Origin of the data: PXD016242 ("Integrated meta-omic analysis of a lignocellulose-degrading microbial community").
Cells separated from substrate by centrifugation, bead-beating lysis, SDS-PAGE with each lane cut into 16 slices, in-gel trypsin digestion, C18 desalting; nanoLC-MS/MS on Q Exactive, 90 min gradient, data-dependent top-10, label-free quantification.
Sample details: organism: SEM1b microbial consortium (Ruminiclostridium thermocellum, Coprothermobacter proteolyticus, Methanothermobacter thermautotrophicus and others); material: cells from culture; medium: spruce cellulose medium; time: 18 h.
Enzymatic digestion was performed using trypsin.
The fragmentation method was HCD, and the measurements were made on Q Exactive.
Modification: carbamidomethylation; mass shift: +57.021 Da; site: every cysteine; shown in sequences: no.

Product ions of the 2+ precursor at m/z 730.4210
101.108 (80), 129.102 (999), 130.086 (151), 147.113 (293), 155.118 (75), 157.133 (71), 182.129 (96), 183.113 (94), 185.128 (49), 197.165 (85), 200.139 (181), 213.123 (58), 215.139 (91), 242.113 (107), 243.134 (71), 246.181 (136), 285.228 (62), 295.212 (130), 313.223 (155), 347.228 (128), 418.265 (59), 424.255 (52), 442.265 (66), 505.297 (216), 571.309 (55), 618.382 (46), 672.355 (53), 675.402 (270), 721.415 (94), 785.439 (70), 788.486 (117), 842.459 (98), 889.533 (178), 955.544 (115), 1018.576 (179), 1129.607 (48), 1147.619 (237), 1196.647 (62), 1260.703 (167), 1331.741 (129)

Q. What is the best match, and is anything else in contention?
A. KAIEETLGISATVK - 99%

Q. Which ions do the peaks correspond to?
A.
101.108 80 a1
129.102 999 y1-H2O
130.086 151 y1-NH3
147.113 293 y1
155.118 75 unassigned
157.133 71 int AI-CO
182.129 96 b2-H2O
183.113 94 b2-NH3
185.128 49 int AI
197.165 85 unassigned
200.139 181 b2
213.123 58 unassigned
215.139 91 int TL
242.113 107 unassigned
243.134 71 int IE
246.181 136 y2
285.228 62 a3
295.212 130 b3-H2O
313.223 155 b3
347.228 128 y3
418.265 59 y4
424.255 52 b4-H2O
442.265 66 b4
505.297 216 y5
571.309 55 b5
618.382 46 y6
672.355 53 b6
675.402 270 y7
721.415 94 parent-H2O++
785.439 70 b7
788.486 117 y8
842.459 98 b8
889.533 178 y9
955.544 115 b9
1018.576 179 y10
1129.607 48 y11-H2O
1147.619 237 y11
1196.647 62 b12-H2O
1260.703 167 y12
1331.741 129 y13

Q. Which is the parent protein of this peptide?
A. Phenylacetate-coenzyme A ligase (Cthe_0615, A3DD21, Acetivibrio thermocellus), residues 397 to 410.

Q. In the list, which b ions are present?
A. b2, b3, b4, b5, b6, b7, b8 and b9.